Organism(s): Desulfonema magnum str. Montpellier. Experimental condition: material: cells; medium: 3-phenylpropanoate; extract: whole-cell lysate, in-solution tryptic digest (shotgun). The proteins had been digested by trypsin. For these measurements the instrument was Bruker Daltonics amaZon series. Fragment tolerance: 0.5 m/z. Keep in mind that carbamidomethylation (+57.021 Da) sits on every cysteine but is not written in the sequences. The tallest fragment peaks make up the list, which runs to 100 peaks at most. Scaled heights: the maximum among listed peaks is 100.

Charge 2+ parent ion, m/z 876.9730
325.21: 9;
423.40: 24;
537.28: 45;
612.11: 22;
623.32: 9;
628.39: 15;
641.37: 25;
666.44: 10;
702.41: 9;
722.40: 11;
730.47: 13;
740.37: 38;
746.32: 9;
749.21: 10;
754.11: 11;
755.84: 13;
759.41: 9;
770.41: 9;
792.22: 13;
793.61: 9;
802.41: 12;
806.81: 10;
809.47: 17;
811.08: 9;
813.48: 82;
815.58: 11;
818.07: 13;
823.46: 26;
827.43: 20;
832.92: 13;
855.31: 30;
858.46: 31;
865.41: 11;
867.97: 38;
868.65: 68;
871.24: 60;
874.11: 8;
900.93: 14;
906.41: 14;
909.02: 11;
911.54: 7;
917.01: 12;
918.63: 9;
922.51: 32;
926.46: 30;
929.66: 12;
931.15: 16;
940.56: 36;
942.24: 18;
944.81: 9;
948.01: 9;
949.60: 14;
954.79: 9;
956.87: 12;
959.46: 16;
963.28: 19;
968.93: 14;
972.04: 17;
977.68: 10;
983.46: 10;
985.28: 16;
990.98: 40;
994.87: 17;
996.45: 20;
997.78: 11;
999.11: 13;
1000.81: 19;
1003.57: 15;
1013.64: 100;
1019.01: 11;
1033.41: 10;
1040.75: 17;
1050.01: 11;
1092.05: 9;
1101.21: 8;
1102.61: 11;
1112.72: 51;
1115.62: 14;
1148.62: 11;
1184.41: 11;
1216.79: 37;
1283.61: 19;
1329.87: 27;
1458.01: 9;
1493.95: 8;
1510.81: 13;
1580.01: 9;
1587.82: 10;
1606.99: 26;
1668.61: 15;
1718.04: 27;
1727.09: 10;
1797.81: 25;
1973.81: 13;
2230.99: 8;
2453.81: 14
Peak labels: y8 at 1013.64 | y6 at 813.48 | y9 at 1112.72 | y4 at 537.28 | b7 at 740.37 | precursor-H2O(2+) at 867.97 | b11 at 1216.79 | b9 at 940.56 | b9-H2O at 922.51 | y7 at 926.46 | b14 or y14-NH3 at 1606.99 | b6 at 641.37 | y3 at 423.40 | b8 at 827.43 | y8-NH3 at 996.45 | b8-H2O at 809.47 | y13 at 1510.81 | b7-H2O at 722.40 | y5 at 666.44 | b6-H2O at 623.32 | b13 or y13-NH3 at 1493.95
Candidate sequences: {"ELVEGIVSLFENYLK": 0.99}
Formula: C82H129N17O25
Theoretical neutral mass: 1751.9346 Da
Mass error: -1.8 ppm
Backbone bonds with an ion: 8 of 14
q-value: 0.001
Protein: ATP phosphoribosyltransferase (hisG1, A0A975BTH6)
Protein positions: 235-249
Organism: Desulfonema magnum
Observed mass: 1751.931 Da
Residues whose order the peaks leave open: E1-L2, V3-I6, Y13-K15